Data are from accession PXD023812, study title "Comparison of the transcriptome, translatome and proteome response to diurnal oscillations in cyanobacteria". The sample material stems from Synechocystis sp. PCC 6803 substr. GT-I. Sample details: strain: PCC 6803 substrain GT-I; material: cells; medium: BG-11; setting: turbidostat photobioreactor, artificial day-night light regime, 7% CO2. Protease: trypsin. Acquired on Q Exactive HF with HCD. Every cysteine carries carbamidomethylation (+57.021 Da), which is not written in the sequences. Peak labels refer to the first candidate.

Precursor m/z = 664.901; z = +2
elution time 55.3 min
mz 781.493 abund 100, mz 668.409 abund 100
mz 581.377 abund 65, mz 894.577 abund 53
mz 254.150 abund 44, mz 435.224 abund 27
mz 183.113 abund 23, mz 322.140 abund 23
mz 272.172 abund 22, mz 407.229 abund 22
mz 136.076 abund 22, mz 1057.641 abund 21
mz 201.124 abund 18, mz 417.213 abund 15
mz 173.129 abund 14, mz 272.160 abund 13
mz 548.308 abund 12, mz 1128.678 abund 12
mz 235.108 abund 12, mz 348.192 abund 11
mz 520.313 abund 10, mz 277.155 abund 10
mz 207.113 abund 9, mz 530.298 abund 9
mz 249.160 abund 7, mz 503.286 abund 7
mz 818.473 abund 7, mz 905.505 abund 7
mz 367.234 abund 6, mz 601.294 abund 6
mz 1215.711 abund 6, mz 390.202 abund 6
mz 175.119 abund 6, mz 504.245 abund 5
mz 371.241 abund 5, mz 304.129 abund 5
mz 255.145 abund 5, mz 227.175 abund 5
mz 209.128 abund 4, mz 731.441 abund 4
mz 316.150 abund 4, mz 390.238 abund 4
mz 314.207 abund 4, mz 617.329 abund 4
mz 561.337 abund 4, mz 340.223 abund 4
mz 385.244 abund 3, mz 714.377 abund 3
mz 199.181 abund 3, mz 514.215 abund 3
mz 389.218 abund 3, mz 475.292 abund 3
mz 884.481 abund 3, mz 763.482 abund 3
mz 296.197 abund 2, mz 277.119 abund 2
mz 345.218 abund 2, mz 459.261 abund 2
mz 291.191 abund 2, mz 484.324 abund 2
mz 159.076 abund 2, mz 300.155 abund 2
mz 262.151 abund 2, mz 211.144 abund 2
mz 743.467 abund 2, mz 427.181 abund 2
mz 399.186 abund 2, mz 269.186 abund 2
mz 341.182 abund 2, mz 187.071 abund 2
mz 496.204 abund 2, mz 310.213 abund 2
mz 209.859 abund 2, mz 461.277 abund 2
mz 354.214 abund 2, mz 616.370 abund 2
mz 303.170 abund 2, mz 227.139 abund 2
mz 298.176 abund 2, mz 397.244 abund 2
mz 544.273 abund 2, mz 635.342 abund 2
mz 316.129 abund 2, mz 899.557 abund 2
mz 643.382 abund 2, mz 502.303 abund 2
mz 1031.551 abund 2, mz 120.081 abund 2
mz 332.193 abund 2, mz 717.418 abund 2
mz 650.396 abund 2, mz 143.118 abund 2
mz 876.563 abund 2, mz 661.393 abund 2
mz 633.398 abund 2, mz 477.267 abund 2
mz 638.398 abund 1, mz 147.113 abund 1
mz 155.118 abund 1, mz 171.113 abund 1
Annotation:
  175.119 y1 +R
  272.172 y2 +P
  371.241 y3 +V
  484.324 y4 +I
  581.377 y5 +P
  668.409 y6 +S
  781.493 y7 +L
  894.577 y8 +L
  1128.678 y10 +AY
  1215.711 y11 +S
  201.124 b2 +LS
  272.160 b3 +A
  435.224 b4 +Y
  548.308 b5 +L
  661.393 b6 +L
  255.145 y2-NH3
  354.214 y3-NH3
  650.396 y6-H2O
  763.482 y7-H2O
  876.563 y8-H2O
  520.313 y9-H2O++
  183.113 b2-H2O
  254.150 b3-H2O
  417.213 b4-H2O
  530.298 b5-H2O
  643.382 b6-H2O
  173.129 a2
  407.229 a4
  633.398 a6
  159.076 int SA
  199.181 int LL-CO
  207.113 int AY-CO
  211.144 int PI
  227.175 int LL
  235.108 int AY
  249.160 int YL-CO
  277.155 int YL
  296.197 int LLS-H2O
  298.176 int LSP
  304.129 int SAY-H2O
  310.213 int PIV
  314.207 int LLS
  322.140 int SAY
  348.192 int AYL
  390.238 int YLL
  397.244 int SPIV
  461.277 int AYLL
  477.267 int YLLS
  136.076 imm(Y)
Candidate: LSAYLLSPIVPR
P(correct): 0.99
Competing matches: none found
PTMs: none | Calculated mass: 1327.7864 Da | Intensity explained: 81% | Observed mass: 1327.787 Da | Residues the ladder does not order: none